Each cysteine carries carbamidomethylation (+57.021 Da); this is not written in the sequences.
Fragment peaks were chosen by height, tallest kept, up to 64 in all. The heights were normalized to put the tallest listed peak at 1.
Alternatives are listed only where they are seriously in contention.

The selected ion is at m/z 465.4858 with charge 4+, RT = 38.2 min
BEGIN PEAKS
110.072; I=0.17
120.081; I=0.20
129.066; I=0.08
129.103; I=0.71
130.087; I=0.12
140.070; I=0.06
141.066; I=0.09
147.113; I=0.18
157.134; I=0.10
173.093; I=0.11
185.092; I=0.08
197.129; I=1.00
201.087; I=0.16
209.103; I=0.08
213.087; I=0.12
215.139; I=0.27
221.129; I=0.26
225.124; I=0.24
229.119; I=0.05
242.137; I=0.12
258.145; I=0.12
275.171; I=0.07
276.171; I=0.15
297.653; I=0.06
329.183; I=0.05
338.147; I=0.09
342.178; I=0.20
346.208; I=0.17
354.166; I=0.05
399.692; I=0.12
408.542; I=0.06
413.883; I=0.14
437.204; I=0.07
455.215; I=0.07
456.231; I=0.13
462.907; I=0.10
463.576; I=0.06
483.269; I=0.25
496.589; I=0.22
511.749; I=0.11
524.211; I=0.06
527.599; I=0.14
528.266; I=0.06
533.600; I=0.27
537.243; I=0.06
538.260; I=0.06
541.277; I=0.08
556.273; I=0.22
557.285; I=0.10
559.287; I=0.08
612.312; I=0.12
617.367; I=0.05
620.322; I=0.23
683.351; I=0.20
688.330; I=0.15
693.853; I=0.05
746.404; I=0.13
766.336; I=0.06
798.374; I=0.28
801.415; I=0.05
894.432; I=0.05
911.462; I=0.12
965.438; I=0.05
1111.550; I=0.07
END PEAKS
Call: ELETFKAELDAEHAQK, very strong, 99%
Modifications: none
Molecular formula: C81H127N21O29
Calculated mass: 1857.9109 Da
Precursor mass error: +1.7 ppm
Bonds covered: 12 of 15
From protein: Dysbindin (DTNBP1, Q96EV8)
Protein's organism: Homo sapiens
Observed mass: 1857.914 Da
Annotated peaks:
110.07,immonium H
120.08,immonium F
129.10,y1-H2O
130.09,y1-NH3
147.11,y1
173.09,int AE-CO
201.09,int AE
209.10,int HA
215.14,a2
225.12,b2-H2O
229.12,int LD
242.14,y4++
258.15,y2-NH3
275.17,y2
276.17,int FK
297.65,y5-H2O++
329.18,y3-NH3
338.15,int AEH
342.18,y6++
346.21,y3
354.17,b3-H2O
399.69,y7++
413.88,y11+++
455.22,b4-H2O
456.23,y8++
462.91,y12+++
483.27,y4
496.59,y13+++
511.75,y9-H2O++
556.27,y10++
612.31,y5
620.32,y11++
683.35,y6
693.85,y12++
798.37,y7
801.42,b7-H2O
894.43,y8-NH3
911.46,y8
1111.55,y10

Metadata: The specimen is from Homo sapiens. The protease here was trypsin. Which fragmentation method? HCD.